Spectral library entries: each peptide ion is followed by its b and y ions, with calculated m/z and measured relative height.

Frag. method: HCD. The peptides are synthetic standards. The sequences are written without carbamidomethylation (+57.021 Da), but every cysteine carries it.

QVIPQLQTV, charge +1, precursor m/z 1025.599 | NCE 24
pic 228.1343 / 1 "b2"
pic 341.2183 / 2 "b3"
pic 347.1925 / 1 "y3"
pic 438.2711 / 1 "b4"
pic 460.2766 / 2 "y4"
pic 566.3297 / 4 "b5"
pic 588.3351 / 1 "y5"
pic 679.4138 / 11 "b6"
pic 685.3879 / 100 "y6"
pic 798.4720 / 9 "y7"
pic 807.4723 / 9 "b7"
pic 897.5404 / 1 "y8"
pic 908.5200 / 5 "b8"

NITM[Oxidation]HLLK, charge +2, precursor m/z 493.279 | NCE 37
pic 147.1128 / 85 "y1"
pic 228.1343 / 31 "b2"
pic 260.1969 / 43 "y2"
pic 329.1819 / 7 "b3"
pic 373.2809 / 30 "y3"
pic 379.7151 / 15 "y6(2+)"
pic 510.3398 / 66 "y4"
pic 613.2762 / 12 "b5"
pic 657.3752 / 22 "y5"
pic 726.3604 / 6 "b6"
pic 758.4229 / 100 "y6"
pic 871.5070 / 5 "y7"

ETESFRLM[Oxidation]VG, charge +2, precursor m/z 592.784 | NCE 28
pic 175.1077 / 73 "y2"
pic 231.0975 / 45 "b2"
pic 322.1431 / 15 "y3"
pic 360.1401 / 6 "b3"
pic 413.2180 / 3 "y7(2+)"
pic 435.2272 / 8 "y4"
pic 447.1722 / 2 "b4"
pic 477.7393 / 2 "y8(2+)"
pic 505.7342 / 8 "b8(2+)"
pic 528.2631 / 4 "y9(2+)"
pic 591.3283 / 53 "y5"
pic 738.3967 / 49 "y6"
pic 750.3417 / 14 "b6"
pic 825.4287 / 100 "y7"
pic 863.4258 / 9 "b7"
pic 954.4713 / 75 "y8"
pic 1010.4612 / 25 "b8"
pic 1055.5190 / 5 "y9"

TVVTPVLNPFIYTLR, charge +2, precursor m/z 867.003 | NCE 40
pic 175.1190 / 52 "y1"
pic 201.1234 / 100 "b2"
pic 288.2030 / 7 "y2"
pic 300.1918 / 13 "b3"
pic 401.2395 / 4 "b4"
pic 552.3140 / 10 "y4"
pic 665.3981 / 7 "y5"
pic 909.5193 / 37 "y7"
pic 1023.5622 / 21 "y8"
pic 1136.6462 / 15 "y9"
pic 1332.7675 / 33 "y11"
pic 1433.8151 / 4 "y12"

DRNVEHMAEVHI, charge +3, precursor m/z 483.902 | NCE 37
pic 132.1019 / 15 "y1"
pic 269.1608 / 61 "y2"
pic 272.1353 / 5 "b2"
pic 368.2292 / 13 "y3"
pic 376.1777 / 96 "b6(2+)"
pic 386.1783 / 18 "b3"
pic 418.7078 / 3 "y7(2+)"
pic 441.6980 / 44 "b7(2+)"
pic 477.2165 / 53 "b8(2+)"
pic 485.2467 / 26 "b4"
pic 497.2718 / 3 "y4"
pic 541.7378 / 82 "b9(2+)"
pic 568.3090 / 11 "y5"
pic 591.2720 / 8 "b10(2+)"
pic 614.2892 / 100 "b5"
pic 699.3494 / 8 "y6"
pic 751.3482 / 32 "b6"
pic 836.4083 / 3 "y7"
pic 882.3887 / 2 "b7"
pic 1082.4684 / 10 "b9"
pic 1181.5367 / 3 "b10"

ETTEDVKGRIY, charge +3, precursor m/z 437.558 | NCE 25
pic 182.0812 / 100 "y1"
pic 231.0975 / 3 "b2"
pic 368.2292 / 31 "y6(2+)"
pic 425.7427 / 21 "y7(2+)"
pic 490.2640 / 32 "y8(2+)"
pic 508.2878 / 13 "y4"
pic 540.7878 / 64 "y9(2+)"
pic 565.2960 / 6 "b10(2+)"
pic 591.3117 / 8 "y10(2+)"
pic 636.3828 / 3 "y5"

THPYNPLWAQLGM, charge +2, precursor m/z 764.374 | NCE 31
pic 150.0583 / 23 "y1"
pic 207.0798 / 30 "y2"
pic 239.1139 / 36 "b2"
pic 320.1638 / 25 "y3"
pic 336.1666 / 3 "b3"
pic 355.6665 / 22 "b6(2+)"
pic 412.2085 / 15 "b7(2+)"
pic 448.2224 / 8 "y4"
pic 499.2299 / 4 "b4"
pic 505.2481 / 47 "b8(2+)"
pic 519.2595 / 8 "y5"
pic 540.7667 / 24 "b9(2+)"
pic 604.7960 / 4 "b10(2+)"
pic 613.2729 / 43 "b5"
pic 661.3380 / 6 "b11(2+)"
pic 705.3389 / 3 "y6"
pic 710.3256 / 6 "b6"
pic 823.4097 / 100 "b7"
pic 915.4757 / 3 "y8"
pic 1009.4890 / 38 "b8"
pic 1080.5261 / 37 "b9"
pic 1208.5847 / 51 "b10"
pic 1321.6688 / 3 "b11"
pic 1378.6902 / 2 "b12"

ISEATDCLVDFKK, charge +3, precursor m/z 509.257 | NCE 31
pic 147.1128 / 29 "y1"
pic 201.1234 / 40 "b2"
pic 269.1552 / 4 "y4(2+)"
pic 275.2078 / 15 "y2"
pic 422.2762 / 22 "y3"
pic 455.2468 / 15 "y7(2+)"
pic 512.7603 / 8 "y8(2+)"
pic 537.3031 / 46 "y4"
pic 563.2841 / 31 "y9(2+)"
pic 598.8026 / 56 "y10(2+)"
pic 617.2777 / 5 "b6"
pic 636.3715 / 42 "y5"
pic 663.3239 / 29 "y11(2+)"
pic 706.8400 / 100 "y12(2+)"
pic 909.4863 / 19 "y7"
pic 1024.5132 / 27 "y8"
pic 1125.5609 / 18 "y9"
pic 1196.5980 / 16 "y10"

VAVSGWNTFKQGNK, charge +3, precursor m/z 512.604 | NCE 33
pic 131.0815 / 5 "y2(2+)"
pic 147.1128 / 35 "y1"
pic 171.1128 / 100 "b2"
pic 261.1557 / 6 "y2"
pic 270.1812 / 8 "b3"
pic 318.1772 / 13 "y3"
pic 446.2358 / 16 "y4"
pic 468.7485 / 10 "y8(2+)"
pic 561.7881 / 10 "y9(2+)"
pic 574.3307 / 13 "y5"
pic 590.2989 / 33 "y10(2+)"
pic 633.8149 / 80 "y11(2+)"
pic 683.3491 / 35 "y12(2+)"
pic 718.8677 / 28 "y13(2+)"
pic 721.3992 / 14 "y6"
pic 822.4468 / 15 "y7"
pic 936.4897 / 23 "y8"
pic 1179.5906 / 3 "y10"
pic 1266.6226 / 7 "y11"

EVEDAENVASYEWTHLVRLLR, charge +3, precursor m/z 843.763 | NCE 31
pic 175.1190 / 20 "y1"
pic 229.1183 / 36 "b2"
pic 288.2030 / 4 "y2"
pic 358.1609 / 4 "b3"
pic 473.1878 / 5 "b4"
pic 544.2249 / 5 "b5"
pic 597.3669 / 7 "y9(2+)"
pic 661.8882 / 7 "y10(2+)"
pic 673.2675 / 5 "b6"
pic 743.4199 / 12 "y11(2+)"
pic 786.9359 / 37 "y12(2+)"
pic 822.4545 / 100 "y13(2+)"
pic 871.9886 / 27 "y14(2+)"
pic 929.0101 / 59 "y15(2+)"
pic 993.5314 / 48 "y16(2+)"
pic 1029.0499 / 34 "y17(2+)"
pic 1086.5635 / 31 "y18(2+)"
pic 1121.5424 / 5 "b19(2+)"

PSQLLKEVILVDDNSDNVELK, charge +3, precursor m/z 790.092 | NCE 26
pic 147.1128 / 19 "y1"
pic 185.0921 / 10 "b2"
pic 260.1969 / 25 "y2"
pic 313.1506 / 18 "b3"
pic 389.2395 / 24 "y3"
pic 398.7318 / 4 "b7(2+)"
pic 426.2347 / 28 "b4"
pic 448.2660 / 24 "b8(2+)"
pic 488.3079 / 5 "y4"
pic 504.8080 / 49 "b9(2+)"
pic 539.3188 / 65 "b5"
pic 561.3501 / 61 "b10(2+)"
pic 574.7570 / 3 "y10(2+)"
pic 602.3508 / 13 "y5"
pic 610.8843 / 20 "b11(2+)"
pic 624.2911 / 14 "y11(2+)"
pic 667.4138 / 7 "b6"
pic 668.3978 / 16 "b12(2+)"
pic 680.8332 / 8 "y12(2+)"
pic 717.3777 / 20 "y6"
pic 725.9112 / 11 "b13(2+)"
pic 737.3752 / 4 "y13(2+)"
pic 782.9327 / 5 "b14(2+)"
pic 796.4564 / 11 "b7"
pic 804.4098 / 32 "y7"
pic 895.5247 / 33 "b8"
pic 915.4782 / 6 "y16(2+)"
pic 918.4527 / 28 "y8"
pic 990.5178 / 6 "b18(2+)"
pic 1008.6088 / 59 "b9"
pic 1033.4796 / 31 "y9"
pic 1121.6929 / 36 "b10"
pic 1148.5066 / 100 "y10"
pic 1220.7612 / 9 "b11"
pic 1247.5750 / 47 "y11"
pic 1360.6591 / 14 "y12"

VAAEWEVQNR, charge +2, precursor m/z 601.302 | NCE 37
pic 171.1128 / 90 "b2"
pic 175.1190 / 19 "y1"
pic 242.1499 / 33 "b3"
pic 289.1619 / 12 "y2"
pic 371.1925 / 6 "b4"
pic 416.2090 / 3 "y6(2+)"
pic 417.2205 / 28 "y3"
pic 516.2889 / 64 "y4"
pic 557.2719 / 2 "b5"
pic 645.3315 / 72 "y5"
pic 686.3144 / 2 "b6"
pic 831.4108 / 100 "y6"
pic 960.4534 / 35 "y7"
pic 1031.4905 / 52 "y8"
pic 1102.5276 / 23 "y9"

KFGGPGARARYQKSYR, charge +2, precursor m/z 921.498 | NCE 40
pic 175.1190 / 100 "y1"
pic 276.1707 / 13 "b2"
pic 333.1921 / 8 "b3"
pic 338.1823 / 28 "y2"
pic 390.2136 / 8 "b4"
pic 425.2143 / 19 "y3"
pic 536.2883 / 7 "y8(2+)"
pic 553.3093 / 14 "y4"
pic 581.3174 / 5 "b11(2+)"
pic 614.3389 / 6 "y9(2+)"
pic 615.3250 / 8 "b7"
pic 645.3467 / 17 "b12(2+)"
pic 649.8574 / 5 "y10(2+)"
pic 681.3679 / 11 "y5"
pic 709.3942 / 17 "b13(2+)"
pic 726.8946 / 17 "y12(2+)"
pic 752.9102 / 8 "b14(2+)"
pic 755.4053 / 7 "y13(2+)"
pic 771.4260 / 18 "b8"
pic 783.9160 / 6 "y14(2+)"
pic 834.4419 / 31 "b15(2+)"
pic 842.4631 / 6 "b9"
pic 844.4312 / 35 "y6"
pic 1071.5695 / 11 "y8"
pic 1161.6276 / 6 "b11"
pic 1289.6862 / 13 "b12"
pic 1667.8765 / 7 "b15"